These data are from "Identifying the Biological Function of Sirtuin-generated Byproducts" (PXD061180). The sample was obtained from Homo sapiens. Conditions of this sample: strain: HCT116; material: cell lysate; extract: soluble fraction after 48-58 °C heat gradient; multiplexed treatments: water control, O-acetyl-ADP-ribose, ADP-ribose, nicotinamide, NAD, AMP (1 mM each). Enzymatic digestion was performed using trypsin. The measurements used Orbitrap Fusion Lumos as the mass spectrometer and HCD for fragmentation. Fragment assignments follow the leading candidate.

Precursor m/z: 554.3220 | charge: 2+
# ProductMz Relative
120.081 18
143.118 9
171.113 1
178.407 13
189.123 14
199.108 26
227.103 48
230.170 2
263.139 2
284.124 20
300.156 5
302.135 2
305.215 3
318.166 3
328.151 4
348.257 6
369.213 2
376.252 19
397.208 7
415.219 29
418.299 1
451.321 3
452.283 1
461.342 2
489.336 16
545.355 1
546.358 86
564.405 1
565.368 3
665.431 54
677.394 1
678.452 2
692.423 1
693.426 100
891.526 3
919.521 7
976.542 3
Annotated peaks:
189.123,y2+
318.166,y3+
415.219,y4+
376.252,b1+
489.336,b2+
546.358,b3+
693.426,b4+
919.521,b6+
976.542,b7+
171.113,y2-H2O+
300.156,y3-H2O+
397.208,y4-H2O+
348.257,a1+
461.342,a2+
665.431,a4+
891.526,a6+
199.108,internal PE-CO
227.103,internal PE
284.124,internal PEG
120.081,immonium F
305.215,whole tag
Proposed peptide: (tmtpro)-ALGFPEGL
Confidence in the match: secure
Modifications: a TMTpro tag on the N-terminus; Theoretical neutral mass: 1106.6297 Da; Mass error: -0.2 ppm; Intensity explained: 91%; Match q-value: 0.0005; Protein's organism: Homo sapiens; Stretches of unproven order: none